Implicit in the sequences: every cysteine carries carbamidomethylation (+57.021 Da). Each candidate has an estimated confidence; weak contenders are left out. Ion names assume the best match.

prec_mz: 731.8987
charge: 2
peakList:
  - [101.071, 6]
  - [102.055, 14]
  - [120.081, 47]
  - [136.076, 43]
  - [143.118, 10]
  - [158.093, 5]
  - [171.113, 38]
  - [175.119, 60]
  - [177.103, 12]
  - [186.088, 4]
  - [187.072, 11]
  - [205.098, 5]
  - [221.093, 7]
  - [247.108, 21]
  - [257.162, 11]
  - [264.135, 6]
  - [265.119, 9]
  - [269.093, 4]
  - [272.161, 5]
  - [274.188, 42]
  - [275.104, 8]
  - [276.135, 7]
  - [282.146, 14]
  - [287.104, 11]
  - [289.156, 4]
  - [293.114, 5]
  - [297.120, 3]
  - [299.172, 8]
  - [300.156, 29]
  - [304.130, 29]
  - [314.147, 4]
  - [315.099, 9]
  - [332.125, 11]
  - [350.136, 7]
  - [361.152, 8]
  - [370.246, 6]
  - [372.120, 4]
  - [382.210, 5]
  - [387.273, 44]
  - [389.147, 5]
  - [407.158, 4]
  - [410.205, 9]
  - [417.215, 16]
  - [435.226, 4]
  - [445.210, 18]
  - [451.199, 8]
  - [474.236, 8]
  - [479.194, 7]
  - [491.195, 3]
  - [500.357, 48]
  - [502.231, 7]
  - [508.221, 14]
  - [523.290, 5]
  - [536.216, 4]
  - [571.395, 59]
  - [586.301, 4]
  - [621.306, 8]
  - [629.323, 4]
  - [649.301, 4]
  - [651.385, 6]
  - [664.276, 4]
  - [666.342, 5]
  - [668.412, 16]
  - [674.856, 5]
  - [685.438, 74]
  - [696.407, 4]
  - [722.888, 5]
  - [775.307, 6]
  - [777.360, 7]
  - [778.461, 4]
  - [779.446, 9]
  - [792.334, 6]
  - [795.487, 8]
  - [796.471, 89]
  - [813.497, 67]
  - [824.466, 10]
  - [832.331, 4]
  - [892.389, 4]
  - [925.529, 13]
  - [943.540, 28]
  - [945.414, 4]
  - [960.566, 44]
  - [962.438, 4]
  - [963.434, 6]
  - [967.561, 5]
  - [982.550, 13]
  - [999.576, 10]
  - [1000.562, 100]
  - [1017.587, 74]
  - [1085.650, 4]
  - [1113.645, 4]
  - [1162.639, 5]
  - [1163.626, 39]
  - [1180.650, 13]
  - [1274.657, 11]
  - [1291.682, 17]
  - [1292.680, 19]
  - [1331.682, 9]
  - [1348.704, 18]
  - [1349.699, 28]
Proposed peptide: unknown

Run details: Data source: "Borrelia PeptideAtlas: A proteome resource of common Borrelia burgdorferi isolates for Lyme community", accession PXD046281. Origin (species): Borreliella burgdorferi. The sample: run type: fraction series; strain: B31-5A4; extract: total proteome, high pH reversed-phase fractionation; fraction: fraction 9.